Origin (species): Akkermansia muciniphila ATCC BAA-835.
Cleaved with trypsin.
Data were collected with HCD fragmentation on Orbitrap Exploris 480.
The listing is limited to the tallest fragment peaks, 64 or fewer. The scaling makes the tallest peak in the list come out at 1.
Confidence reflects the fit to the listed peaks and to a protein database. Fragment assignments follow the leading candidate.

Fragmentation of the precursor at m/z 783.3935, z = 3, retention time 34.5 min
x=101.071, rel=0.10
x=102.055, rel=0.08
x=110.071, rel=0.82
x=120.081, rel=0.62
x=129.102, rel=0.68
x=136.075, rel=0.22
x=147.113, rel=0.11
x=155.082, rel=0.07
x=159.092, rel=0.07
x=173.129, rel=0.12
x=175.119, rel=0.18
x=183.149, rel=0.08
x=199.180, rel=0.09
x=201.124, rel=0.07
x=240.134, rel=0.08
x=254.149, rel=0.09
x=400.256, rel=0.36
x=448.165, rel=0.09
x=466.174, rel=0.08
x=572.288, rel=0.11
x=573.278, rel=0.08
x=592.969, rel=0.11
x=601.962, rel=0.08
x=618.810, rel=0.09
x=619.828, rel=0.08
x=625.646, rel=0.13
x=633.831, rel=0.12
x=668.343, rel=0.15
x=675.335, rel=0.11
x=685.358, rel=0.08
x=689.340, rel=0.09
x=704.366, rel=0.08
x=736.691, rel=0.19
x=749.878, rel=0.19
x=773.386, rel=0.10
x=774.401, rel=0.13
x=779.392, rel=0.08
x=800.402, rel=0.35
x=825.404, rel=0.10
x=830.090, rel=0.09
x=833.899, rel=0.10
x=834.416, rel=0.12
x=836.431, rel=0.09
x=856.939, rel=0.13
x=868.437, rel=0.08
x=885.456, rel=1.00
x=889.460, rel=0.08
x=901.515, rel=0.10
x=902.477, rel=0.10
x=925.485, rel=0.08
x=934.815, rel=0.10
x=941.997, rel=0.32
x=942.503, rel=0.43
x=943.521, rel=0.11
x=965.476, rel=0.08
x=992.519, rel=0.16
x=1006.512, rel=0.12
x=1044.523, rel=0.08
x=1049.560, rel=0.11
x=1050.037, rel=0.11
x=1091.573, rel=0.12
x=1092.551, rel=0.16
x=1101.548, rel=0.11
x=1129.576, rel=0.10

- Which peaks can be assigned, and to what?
  y1: 175.119
y11 2+: 618.810
y12 2+: 668.343
y13 2+: 749.878
y14 2+: 800.402
y15 2+: 856.939
y16 2+: 885.456
y17 2+: 941.997
y18 2+: 992.519
b4: 466.174
y8-NH3: 942.503
b4-H2O: 448.165
Imm-F: 120.081
Imm-Y: 136.075

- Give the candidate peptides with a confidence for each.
  FCNTLGLTYVSCSPYRVPTAR (very high, 99%)